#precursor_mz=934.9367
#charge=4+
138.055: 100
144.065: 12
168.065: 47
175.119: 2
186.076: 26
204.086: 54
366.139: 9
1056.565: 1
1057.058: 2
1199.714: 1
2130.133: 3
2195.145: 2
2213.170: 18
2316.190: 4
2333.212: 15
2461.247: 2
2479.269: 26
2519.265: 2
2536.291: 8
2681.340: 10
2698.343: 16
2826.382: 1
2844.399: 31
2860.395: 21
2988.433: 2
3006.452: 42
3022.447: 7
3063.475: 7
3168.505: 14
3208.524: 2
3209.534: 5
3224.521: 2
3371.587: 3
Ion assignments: none
Peptide: no confident match
Neutral mass: 3735.718 Da

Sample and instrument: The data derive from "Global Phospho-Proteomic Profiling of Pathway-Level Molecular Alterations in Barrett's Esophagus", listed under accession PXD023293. Sample from Homo sapiens. The sample: material: esophageal biopsy; multiplexed: Barrett's esophagus, paired adjacent normal and non-Barrett's control biopsies. Protein digestion was performed with trypsin. Note that the instrument was Q Exactive HF-X. Fragments with a clear isotope pattern were recalculated as singly charged ions.